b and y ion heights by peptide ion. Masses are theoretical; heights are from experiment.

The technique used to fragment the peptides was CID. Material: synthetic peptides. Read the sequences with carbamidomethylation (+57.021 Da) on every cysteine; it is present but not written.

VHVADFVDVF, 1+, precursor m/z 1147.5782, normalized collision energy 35
522.267 / 3 "b5", 669.336 / 10 "b6", 768.404 / 21 "b7", 883.431 / 30 "b8", 911.451 / 2 "y8",
982.499 / 100 "b9"

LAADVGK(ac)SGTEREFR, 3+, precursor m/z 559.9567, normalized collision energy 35
185.128 / 8 "b2", 256.166 / 2 "b3", 322.187 / 2 "y2", 371.193 / 4 "b4", 447.725 / 2 "y7++",
470.261 / 9 "b5", 471.748 / 1 "b10++", 491.241 / 5 "y8++", 527.282 / 1 "b6", 576.294 / 4 "y9++",
604.805 / 40 "y10++", 654.339 / 17 "y11++", 678.841 / 3 "b13++", 697.388 / 1 "b7", 711.852 / 27 "y12++",
747.371 / 100 "y13++", 782.889 / 22 "y14++", 784.420 / 2 "b8"

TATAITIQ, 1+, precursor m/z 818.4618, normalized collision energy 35
345.177 / 3 "b4", 361.208 / 10 "y3", 458.261 / 45 "b5", 474.292 / 10 "y4", 545.329 / 7 "y5",
559.309 / 59 "b6", 646.377 / 14 "y6", 672.393 / 100 "b7"

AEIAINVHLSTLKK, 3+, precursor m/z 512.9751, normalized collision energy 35
201.087 / 9 "b2", 314.171 / 3 "b3", 385.208 / 2 "b4", 520.317 / 2 "y9++", 576.859 / 7 "y10++",
612.335 / 19 "b6", 668.919 / 100 "y12++", 733.440 / 2 "y13++"

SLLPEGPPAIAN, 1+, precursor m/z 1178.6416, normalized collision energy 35
582.325 / 20 "y6", 639.346 / 12 "y7", 862.467 / 3 "b9", 865.441 / 100 "y9", 975.551 / 29 "b10",
978.525 / 16 "y10", 1046.588 / 9 "b11"

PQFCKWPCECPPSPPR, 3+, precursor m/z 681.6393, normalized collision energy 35
226.119 / 10 "b2", 228.632 / 2 "y4++", 272.172 / 3 "y2", 277.158 / 7 "y5++", 325.685 / 10 "y6++",
331.160 / 2 "b5++", 369.224 / 7 "y3", 373.187 / 6 "b3", 424.200 / 6 "b6++", 456.257 / 8 "y4",
470.221 / 4 "y8++", 472.726 / 5 "b7++", 533.218 / 8 "b4", 550.237 / 17 "y9++", 552.741 / 14 "b8++",
553.309 / 30 "y5", 598.763 / 28 "y10++", 617.263 / 25 "b9++", 650.362 / 86 "y6", 661.313 / 22 "b5",
691.803 / 10 "y11++", 697.278 / 7 "b10++", 745.804 / 6 "b11++", 755.850 / 15 "y12++", 794.331 / 10 "b12++",
810.393 / 19 "y7", 835.865 / 13 "y13++", 837.847 / 6 "b13++", 847.392 / 20 "b6", 886.373 / 7 "b14++",
909.400 / 100 "y14++", 934.899 / 6 "b15++", 939.435 / 9 "y8", 944.445 / 5 "b7", 973.429 / 17 "y15++",
1099.466 / 3 "y9", 1104.475 / 4 "b8", 1196.519 / 16 "y10", 1233.518 / 10 "b9", 1382.598 / 2 "y11",
1393.549 / 6 "b10"

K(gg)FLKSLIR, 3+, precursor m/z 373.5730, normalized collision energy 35
175.119 / 1 "y1", 201.147 / 2 "y3++", 244.663 / 4 "y4++", 288.203 / 11 "y2", 308.711 / 3 "y5++",
316.200 / 2 "b4++", 365.253 / 3 "y6++", 390.214 / 2 "b2", 401.287 / 3 "y3", 416.258 / 4 "b6++",
438.787 / 4 "y7++", 488.319 / 8 "y4", 503.298 / 100 "b3", 631.393 / 2 "b4"

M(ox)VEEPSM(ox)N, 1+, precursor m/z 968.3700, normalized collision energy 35
367.128 / 4 "y3", 376.154 / 1 "b3", 464.181 / 100 "y4", 505.196 / 5 "b4", 593.224 / 13 "y5",
602.249 / 1 "b5", 689.281 / 4 "b6", 722.266 / 6 "y6", 836.316 / 28 "b7"

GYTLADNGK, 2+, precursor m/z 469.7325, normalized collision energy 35
221.092 / 33 "b2", 322.140 / 44 "b3", 359.690 / 33 "y7++", 433.204 / 33 "y4", 435.224 / 33 "b4",
504.241 / 89 "y5", 506.261 / 22 "b5", 617.325 / 67 "y6", 718.373 / 100 "y7"

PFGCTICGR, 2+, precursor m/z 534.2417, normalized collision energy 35
175.119 / 2 "y1", 232.140 / 3 "y2", 245.128 / 17 "b2", 302.150 / 7 "b3", 383.670 / 2 "y6++",
392.171 / 14 "y3", 412.181 / 2 "y7++", 462.181 / 8 "b4", 485.715 / 9 "y8++", 505.255 / 12 "y4",
563.228 / 2 "b5", 606.303 / 18 "y5", 676.312 / 5 "b6", 766.333 / 13 "y6", 823.355 / 100 "y7",
836.343 / 2 "b7", 893.364 / 2 "b8", 970.423 / 19 "y8"

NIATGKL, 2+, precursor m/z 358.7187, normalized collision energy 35
132.102 / 2 "y1", 228.134 / 46 "b2", 299.171 / 5 "b3", 317.218 / 3 "y3", 400.219 / 2 "b4",
418.266 / 9 "y4", 489.303 / 100 "y5", 585.336 / 3 "b6"